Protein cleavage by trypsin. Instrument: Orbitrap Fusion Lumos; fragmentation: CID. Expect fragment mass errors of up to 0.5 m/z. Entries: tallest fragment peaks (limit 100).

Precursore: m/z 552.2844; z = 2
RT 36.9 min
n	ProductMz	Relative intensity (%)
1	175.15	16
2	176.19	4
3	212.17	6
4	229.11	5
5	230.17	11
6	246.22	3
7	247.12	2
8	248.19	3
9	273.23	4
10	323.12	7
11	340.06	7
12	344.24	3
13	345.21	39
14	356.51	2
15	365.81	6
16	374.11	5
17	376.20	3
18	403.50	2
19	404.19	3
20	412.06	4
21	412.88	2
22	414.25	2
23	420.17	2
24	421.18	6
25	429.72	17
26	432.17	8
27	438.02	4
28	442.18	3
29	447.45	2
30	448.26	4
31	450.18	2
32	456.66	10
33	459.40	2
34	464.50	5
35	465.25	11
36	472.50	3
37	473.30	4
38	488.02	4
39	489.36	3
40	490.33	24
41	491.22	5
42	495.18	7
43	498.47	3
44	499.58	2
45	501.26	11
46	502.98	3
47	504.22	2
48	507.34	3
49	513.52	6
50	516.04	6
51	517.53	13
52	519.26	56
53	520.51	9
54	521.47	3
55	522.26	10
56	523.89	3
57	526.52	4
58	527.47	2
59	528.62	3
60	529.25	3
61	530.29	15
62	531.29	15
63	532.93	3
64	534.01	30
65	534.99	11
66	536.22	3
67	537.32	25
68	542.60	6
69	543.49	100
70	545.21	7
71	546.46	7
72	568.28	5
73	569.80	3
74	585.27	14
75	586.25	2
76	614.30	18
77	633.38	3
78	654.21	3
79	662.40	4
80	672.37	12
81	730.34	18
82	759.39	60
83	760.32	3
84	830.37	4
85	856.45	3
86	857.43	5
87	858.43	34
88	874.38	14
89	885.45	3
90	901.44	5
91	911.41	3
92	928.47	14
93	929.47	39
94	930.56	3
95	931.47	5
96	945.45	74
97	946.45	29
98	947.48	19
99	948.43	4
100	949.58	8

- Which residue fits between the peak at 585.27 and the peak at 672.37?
  Gap 87.10: serine (S), residue mass 87.03.

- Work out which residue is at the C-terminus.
  Arginine (R).

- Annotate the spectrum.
  175.15 y1 +R; 246.22 y2 +A; 585.27 y5 +PNQ; 672.37 y6 +S; 759.39 y7 +S; 345.21 b1 +[TMT6plex]-D; 432.17 b2 +S; 519.26 b3 +S; 730.34 b5 +PN; 858.43 b6 +Q; 929.47 b7 +A; 229.11 y2-NH3; 568.28 y5-NH3; 414.25 b2-H2O; 501.26 b3-H2O; 404.19 a2; 543.49 parent-H2O^2; 586.25 y5+i; 760.32 y7+i; 930.56 b7+i

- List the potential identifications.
  [TMT6plex]-DSSPNQAR
Estimated confidence: 99%

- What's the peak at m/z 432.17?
  The peak at m/z 432.17 is the ion b2, which here means the first 2 residues (DS), charge 1+.